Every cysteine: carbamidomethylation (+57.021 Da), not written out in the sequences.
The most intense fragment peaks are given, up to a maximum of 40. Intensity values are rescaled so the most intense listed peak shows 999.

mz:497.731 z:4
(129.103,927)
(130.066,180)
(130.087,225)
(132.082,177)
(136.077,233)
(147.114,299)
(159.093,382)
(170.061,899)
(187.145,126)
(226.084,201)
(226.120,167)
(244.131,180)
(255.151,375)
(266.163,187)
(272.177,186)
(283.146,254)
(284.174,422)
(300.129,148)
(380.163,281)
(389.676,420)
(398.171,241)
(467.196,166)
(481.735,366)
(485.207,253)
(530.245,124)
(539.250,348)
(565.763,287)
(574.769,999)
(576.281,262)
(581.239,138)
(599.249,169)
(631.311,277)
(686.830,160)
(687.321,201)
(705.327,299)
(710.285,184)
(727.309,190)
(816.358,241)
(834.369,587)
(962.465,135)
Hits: no reliable match

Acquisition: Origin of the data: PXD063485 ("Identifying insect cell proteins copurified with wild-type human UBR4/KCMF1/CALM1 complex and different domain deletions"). The sample derives from Trichoplusia ni. Conditions of this sample: strain: High Five cells; material: purified recombinant human UBR4/KCMF1/CALM1 complex with copurified insect proteins; extract: HisTrap affinity and size-exclusion purification. The enzyme used for digestion was trypsin. Peptides were fragmented with HCD and the spectra were recorded on Orbitrap Exploris 480.